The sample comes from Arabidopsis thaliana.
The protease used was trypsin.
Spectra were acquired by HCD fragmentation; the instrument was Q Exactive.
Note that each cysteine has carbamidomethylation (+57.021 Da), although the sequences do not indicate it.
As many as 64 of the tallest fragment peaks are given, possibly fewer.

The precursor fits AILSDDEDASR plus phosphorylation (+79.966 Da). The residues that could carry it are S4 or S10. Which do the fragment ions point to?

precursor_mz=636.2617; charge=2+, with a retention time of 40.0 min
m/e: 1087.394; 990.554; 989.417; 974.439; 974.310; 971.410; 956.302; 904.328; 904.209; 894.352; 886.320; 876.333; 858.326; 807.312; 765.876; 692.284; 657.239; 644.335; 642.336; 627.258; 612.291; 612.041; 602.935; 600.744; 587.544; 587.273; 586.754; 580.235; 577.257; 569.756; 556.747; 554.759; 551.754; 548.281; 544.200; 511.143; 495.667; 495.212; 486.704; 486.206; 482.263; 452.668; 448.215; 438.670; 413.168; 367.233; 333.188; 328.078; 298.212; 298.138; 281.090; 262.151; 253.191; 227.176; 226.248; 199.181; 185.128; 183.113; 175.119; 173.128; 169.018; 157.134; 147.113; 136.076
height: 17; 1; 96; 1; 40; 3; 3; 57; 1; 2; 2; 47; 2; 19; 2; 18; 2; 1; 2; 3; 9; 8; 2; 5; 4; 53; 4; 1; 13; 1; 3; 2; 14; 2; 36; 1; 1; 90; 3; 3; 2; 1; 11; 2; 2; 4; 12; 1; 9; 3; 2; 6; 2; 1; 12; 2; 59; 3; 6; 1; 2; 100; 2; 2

The observation of y5 at 577.257, y6 at 692.284 and y7 at 807.312 is consistent with S4 and inconsistent with S10. Site = S4; peptide = AILS(+79.97)DDEDASR.

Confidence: high
Peak identities: a2 157.13; y9-98 989.42; y9-98^2 495.21; b2 185.13; parent-98^2 587.27; y8-98 876.33; y8 974.31; y9^2 544.20; y7 807.31; y6 692.28; y9 1087.39; y10-98^2 551.75; y5 577.26; y3 333.19; y4 448.22; b3 298.21; y1 175.12; y2 262.15; y10^2 600.74; b4-98 367.23; y8-18 956.30; parent-18^2 627.26; b5-98 482.26; internal LS(+79.97) 281.09; y8-98^2 438.67; internal IL-28 199.18; internal IL 227.18; b5 580.24; internal LS(+79.97)DD 511.14